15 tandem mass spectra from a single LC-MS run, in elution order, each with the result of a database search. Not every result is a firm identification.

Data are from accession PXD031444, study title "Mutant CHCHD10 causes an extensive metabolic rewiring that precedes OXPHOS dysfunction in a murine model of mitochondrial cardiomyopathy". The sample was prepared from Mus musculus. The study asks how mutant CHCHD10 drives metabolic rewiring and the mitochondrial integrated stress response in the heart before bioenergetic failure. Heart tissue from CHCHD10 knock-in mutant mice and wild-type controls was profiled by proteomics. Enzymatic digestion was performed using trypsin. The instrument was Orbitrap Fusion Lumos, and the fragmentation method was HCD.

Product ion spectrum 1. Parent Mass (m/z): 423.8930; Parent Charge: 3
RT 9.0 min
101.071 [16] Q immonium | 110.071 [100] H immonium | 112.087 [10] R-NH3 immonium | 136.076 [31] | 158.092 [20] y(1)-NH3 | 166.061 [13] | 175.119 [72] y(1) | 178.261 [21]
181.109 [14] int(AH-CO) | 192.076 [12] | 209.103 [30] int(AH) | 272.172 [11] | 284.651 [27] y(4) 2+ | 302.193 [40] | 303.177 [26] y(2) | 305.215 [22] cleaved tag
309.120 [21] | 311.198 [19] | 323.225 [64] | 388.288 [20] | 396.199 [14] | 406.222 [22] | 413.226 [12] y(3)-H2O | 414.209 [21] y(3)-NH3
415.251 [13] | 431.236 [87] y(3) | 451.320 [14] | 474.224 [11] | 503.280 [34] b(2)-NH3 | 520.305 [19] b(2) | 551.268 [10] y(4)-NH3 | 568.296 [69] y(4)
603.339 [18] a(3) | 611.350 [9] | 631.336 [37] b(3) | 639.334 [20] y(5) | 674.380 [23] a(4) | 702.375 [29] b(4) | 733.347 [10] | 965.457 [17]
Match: (tmtpro)-QSQ(-nh3)AHQQR
ID confidence: 70%
Alternatives: (tmtpro)-Q(-nh3)SQAHQQR, 5%
Same sequence; the site is what is uncertain.

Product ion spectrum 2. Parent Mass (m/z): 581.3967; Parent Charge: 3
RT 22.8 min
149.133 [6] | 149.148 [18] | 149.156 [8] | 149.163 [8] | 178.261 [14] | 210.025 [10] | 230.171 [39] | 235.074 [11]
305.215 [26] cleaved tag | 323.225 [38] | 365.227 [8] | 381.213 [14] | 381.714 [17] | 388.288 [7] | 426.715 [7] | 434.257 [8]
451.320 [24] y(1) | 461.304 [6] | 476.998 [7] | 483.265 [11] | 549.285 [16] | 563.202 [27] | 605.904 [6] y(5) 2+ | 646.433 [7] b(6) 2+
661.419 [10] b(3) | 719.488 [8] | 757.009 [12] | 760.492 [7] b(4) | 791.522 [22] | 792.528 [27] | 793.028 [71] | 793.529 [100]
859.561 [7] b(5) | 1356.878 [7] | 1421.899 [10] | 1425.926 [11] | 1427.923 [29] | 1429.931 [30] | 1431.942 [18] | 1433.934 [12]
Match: VK(tmtpro)EVVK(tmtpro)K(tmtpro)
ID confidence: 80%

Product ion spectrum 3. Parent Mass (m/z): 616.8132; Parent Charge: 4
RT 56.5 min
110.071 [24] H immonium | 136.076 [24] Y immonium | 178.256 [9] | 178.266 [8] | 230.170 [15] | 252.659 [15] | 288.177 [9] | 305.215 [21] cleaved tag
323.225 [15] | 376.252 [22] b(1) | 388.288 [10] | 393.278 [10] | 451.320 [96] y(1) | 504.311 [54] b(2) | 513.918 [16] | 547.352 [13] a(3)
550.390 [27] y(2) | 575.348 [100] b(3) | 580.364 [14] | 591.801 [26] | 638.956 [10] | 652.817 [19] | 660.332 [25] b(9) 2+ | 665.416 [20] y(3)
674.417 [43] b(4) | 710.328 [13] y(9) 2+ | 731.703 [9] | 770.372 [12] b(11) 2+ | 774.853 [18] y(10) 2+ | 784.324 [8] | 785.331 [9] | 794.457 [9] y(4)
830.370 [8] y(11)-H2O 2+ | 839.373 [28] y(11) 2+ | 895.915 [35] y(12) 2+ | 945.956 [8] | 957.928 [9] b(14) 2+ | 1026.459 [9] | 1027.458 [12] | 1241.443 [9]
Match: (tmtpro)-AQAVLEEDHYGMEDVK(tmtpro) plus a sodium ion in place of a proton (+21.982 Da), site not determined
ID confidence: 90%

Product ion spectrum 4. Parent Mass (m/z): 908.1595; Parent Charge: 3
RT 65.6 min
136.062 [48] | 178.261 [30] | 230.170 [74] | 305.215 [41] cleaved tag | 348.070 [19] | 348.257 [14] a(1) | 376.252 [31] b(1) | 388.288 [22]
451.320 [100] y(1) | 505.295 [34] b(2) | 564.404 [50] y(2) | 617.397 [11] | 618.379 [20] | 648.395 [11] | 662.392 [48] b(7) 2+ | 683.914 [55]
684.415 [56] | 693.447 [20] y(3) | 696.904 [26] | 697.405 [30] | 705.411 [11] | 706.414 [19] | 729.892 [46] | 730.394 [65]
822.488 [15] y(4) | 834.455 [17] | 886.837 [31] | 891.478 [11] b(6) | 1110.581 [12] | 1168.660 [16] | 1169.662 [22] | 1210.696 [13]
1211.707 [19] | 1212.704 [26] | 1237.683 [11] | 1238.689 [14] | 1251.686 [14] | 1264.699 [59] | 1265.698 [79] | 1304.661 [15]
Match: (tmtpro)-AEVAESK(tmtpro)C(cam)GDLEEELK(tmtpro) isolated at M+3
ID confidence: 99%

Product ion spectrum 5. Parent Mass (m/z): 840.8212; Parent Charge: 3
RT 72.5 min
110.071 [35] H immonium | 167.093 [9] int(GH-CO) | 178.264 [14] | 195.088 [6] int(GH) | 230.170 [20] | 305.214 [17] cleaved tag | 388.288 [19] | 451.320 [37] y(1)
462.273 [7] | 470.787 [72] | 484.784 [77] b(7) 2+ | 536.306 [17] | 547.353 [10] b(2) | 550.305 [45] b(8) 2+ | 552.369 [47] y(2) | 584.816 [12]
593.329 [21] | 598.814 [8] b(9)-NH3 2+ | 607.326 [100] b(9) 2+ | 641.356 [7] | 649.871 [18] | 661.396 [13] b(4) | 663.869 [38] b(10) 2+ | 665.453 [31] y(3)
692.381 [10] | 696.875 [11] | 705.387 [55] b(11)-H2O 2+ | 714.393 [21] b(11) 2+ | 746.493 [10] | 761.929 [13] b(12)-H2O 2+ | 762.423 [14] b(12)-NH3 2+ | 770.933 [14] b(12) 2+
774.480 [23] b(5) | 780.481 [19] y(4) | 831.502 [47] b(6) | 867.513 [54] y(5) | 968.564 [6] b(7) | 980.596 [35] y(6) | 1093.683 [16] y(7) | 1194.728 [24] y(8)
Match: K(tmtpro)NGGLGHMNITLLSDITK(tmtpro)
ID confidence: 65%
Alternatives: (tmtpro)-KNGGLGHMNITLLSDITK(tmtpro), 35%
Same sequence; the site is what is uncertain.

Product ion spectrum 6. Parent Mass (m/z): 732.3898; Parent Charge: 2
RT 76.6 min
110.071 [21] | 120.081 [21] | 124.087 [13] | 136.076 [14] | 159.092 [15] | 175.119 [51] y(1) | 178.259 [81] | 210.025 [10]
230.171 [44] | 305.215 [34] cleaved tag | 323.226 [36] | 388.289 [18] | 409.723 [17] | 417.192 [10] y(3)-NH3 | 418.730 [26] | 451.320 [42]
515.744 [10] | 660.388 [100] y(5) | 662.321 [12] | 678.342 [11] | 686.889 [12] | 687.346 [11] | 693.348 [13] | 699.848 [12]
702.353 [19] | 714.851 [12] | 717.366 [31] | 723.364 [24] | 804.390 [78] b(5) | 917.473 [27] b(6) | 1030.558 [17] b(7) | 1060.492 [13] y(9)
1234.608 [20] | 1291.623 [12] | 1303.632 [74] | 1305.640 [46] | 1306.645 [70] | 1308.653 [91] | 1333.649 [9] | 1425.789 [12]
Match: (tmtpro)-VDGMD(-h2o)ILC(cam)VR
ID confidence: 45%
Alternatives: (tmtpro)-VD(-h2o)GMDILC(cam)VR, 40%
Same sequence; the site is what is uncertain.

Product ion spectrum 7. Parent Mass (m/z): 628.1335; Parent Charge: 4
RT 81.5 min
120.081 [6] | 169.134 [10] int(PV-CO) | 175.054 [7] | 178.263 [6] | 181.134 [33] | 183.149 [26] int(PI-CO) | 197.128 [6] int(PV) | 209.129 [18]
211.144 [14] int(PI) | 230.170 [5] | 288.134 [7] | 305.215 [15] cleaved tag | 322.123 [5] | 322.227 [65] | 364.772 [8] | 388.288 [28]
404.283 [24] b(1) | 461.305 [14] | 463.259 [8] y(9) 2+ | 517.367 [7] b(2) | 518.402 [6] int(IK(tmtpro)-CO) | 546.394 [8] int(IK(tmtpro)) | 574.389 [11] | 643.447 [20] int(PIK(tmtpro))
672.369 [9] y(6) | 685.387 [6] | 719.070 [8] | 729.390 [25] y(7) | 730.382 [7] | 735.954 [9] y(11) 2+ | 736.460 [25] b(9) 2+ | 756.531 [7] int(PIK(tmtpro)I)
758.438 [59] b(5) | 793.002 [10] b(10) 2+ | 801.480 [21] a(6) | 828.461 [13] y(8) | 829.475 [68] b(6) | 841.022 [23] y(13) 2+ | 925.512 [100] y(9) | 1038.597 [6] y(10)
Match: (tmtpro)-VLD(-h2o)SGAPIK(tmtpro)IPVGPETLGR
ID confidence: 55%
Alternatives: (tmtpro)-VLDS(-h2o)GAPIK(tmtpro)IPVGPETLGR, 35%
Same sequence; the site is what is uncertain.

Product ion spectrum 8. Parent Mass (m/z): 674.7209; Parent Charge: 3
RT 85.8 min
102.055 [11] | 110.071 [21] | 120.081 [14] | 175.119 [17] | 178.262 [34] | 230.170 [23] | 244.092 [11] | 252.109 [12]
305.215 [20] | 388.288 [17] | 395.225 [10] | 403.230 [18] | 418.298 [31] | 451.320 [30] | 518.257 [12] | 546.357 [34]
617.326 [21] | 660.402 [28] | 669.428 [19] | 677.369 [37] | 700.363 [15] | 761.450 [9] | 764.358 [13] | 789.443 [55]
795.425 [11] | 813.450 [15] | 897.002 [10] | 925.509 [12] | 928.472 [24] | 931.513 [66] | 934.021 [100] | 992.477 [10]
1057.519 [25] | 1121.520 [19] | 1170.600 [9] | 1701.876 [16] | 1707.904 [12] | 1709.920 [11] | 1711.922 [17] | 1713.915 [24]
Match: no confident match

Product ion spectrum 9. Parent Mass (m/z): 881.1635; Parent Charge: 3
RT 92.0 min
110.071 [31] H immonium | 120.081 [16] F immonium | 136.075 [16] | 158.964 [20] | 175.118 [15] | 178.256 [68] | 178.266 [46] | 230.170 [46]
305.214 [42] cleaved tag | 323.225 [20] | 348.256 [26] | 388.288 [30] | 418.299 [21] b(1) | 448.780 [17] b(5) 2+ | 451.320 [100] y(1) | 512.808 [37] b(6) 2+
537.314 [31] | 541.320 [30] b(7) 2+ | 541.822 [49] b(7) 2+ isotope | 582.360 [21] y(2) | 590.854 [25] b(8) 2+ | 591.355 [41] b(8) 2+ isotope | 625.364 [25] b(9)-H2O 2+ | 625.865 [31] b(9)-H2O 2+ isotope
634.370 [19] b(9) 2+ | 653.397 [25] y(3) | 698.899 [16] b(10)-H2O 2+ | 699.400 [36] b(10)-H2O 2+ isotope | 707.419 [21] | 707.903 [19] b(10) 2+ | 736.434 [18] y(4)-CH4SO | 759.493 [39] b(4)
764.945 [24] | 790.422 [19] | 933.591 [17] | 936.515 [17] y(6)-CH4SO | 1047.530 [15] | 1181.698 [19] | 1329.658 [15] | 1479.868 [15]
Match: (tmtpro)-LLVEHQGVSFLLAEM(ox)AMK(tmtpro) isolated at M+1
ID confidence: 99%

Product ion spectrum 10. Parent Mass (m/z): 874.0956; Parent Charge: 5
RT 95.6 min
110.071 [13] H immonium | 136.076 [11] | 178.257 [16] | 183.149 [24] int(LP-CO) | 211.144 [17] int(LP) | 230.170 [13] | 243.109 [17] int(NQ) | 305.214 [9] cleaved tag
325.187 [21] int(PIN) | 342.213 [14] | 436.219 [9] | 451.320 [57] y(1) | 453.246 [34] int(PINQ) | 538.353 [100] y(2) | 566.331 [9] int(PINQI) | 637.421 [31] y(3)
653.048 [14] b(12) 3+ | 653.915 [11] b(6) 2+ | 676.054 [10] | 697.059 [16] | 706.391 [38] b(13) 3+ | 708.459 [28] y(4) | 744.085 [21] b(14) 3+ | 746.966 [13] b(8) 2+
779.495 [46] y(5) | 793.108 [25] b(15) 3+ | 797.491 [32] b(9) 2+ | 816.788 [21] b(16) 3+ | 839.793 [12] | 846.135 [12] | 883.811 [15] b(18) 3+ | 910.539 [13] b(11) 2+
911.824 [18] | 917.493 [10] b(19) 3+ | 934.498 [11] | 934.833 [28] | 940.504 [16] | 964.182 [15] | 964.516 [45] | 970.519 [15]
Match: (tmtpro)-VLK(tmtpro)EVESVTPEHC(cam)IFASNTSALPINQIAAVSK(tmtpro) isolated at M+1
ID confidence: 95%

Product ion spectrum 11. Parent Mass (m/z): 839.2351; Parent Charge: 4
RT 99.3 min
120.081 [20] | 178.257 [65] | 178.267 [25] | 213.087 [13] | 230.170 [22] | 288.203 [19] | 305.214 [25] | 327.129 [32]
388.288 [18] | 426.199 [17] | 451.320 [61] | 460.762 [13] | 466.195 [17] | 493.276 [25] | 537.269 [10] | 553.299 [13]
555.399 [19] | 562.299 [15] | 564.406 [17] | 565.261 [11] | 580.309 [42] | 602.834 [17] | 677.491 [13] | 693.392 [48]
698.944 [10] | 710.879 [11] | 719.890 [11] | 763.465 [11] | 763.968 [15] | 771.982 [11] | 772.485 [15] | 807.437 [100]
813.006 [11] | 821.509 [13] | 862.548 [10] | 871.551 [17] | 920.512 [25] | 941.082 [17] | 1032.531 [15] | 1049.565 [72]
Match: no reliable match

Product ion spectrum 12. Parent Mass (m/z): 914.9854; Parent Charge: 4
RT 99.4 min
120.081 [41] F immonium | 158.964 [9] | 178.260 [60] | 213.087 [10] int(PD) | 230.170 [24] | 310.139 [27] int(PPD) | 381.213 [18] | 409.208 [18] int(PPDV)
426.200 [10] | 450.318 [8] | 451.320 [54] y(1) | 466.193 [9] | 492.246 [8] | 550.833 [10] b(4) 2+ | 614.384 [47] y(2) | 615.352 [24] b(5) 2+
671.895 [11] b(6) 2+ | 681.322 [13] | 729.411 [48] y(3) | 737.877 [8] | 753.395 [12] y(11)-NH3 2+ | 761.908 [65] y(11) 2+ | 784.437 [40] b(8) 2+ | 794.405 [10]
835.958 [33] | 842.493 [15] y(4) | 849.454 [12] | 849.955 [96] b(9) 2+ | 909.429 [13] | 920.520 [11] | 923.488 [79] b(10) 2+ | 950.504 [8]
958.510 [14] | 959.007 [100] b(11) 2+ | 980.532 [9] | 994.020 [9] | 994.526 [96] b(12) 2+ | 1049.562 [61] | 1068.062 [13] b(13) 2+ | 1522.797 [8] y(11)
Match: (tmtpro)-FSK(tmtpro)EEID(-h2o)QMFAAFPPDVTGNLDYK(tmtpro)
ID confidence: 85%

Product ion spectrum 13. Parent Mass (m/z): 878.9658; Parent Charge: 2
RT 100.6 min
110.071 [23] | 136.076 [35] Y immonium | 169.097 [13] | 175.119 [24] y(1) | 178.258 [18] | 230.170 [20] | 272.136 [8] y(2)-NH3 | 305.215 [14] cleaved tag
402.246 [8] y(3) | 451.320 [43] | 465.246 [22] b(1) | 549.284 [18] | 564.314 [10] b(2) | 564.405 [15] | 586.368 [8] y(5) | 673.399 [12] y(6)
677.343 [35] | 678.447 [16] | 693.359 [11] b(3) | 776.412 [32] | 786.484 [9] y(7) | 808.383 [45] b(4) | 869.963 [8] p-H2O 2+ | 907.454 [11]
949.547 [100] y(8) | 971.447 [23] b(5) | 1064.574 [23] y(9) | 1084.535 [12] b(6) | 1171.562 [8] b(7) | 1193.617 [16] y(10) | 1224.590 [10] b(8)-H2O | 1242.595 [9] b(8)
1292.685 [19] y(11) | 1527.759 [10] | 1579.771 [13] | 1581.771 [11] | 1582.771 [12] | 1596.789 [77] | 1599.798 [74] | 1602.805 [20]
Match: (tmtpro)-C(cam)VEDYLSAILNR
ID confidence: 99%

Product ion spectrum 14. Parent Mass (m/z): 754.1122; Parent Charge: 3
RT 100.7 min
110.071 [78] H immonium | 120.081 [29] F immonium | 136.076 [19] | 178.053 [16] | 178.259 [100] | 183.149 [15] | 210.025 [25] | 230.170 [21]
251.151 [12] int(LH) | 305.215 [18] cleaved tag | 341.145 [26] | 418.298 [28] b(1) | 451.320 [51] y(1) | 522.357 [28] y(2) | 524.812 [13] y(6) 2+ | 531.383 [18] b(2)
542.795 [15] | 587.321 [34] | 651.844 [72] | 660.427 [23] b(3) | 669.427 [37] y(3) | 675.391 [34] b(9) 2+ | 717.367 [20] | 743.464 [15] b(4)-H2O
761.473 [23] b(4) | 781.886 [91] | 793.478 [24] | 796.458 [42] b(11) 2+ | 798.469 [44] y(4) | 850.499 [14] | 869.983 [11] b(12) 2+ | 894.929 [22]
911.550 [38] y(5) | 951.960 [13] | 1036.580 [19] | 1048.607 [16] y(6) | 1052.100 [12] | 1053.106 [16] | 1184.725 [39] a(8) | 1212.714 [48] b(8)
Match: (tmtpro)-LLETID(-h2o)QLHLEFAK(tmtpro)
ID confidence: 80%

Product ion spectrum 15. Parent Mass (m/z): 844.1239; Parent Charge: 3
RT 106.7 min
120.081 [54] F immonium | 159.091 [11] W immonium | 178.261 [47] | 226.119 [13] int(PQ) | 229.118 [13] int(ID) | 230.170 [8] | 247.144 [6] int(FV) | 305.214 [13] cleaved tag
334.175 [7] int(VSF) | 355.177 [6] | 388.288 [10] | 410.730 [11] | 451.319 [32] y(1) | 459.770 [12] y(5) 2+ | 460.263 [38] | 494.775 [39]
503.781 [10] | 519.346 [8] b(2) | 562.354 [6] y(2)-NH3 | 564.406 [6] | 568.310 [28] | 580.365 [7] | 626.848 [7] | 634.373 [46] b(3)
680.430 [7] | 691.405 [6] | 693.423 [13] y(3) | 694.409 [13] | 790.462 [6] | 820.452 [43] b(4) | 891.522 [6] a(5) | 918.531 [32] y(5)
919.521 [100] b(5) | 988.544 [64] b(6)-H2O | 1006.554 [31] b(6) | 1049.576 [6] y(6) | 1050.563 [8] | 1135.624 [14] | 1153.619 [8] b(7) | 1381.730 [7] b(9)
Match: (tmtpro)-TIDWVSFVEVMPQNQK(tmtpro) isolated at M+1
ID confidence: 80%